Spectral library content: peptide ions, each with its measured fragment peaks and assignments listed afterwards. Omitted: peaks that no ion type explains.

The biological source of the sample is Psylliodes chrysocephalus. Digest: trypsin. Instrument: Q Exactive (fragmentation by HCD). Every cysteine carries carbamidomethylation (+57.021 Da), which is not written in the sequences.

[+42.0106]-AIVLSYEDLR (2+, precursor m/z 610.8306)
ion at 86.0969, 88 <imm(L/I)>
ion at 102.0554, 9 <imm(E)>
ion at 136.0755, 9 <imm(Y)>
ion at 173.1287, 4 <LS-CO internal>
ion at 175.1188, 16 <y1>
ion at 185.1648, 18 <IV-CO internal>
ion at 199.1447, 5 <a2>
ion at 201.1232, 7 <LS internal>
ion at 213.1598, 11 <IV internal>
ion at 227.1388, 100 <b2>
ion at 271.1752, 1 <y2-NH3>
ion at 282.1790, 2 <VLS-H2O internal>
ion at 288.2026, 48 <y2>
ion at 298.2128, 12 <a3>
ion at 300.1908, 2 <VLS internal>
ion at 326.2071, 61 <b3>
ion at 403.2303, 6 <y3>
ion at 439.2913, 6 <b4>
ion at 508.3141, 4 <b5-H2O>
ion at 532.2744, 7 <y4>
ion at 695.3353, 16 <y5>
ion at 782.3674, 69 <y6>
ion at 877.4359, 4 <y7-H2O>
ion at 895.4518, 61 <y7>
ion at 994.5197, 18 <y8>
Assignment confidence: very strong, 99%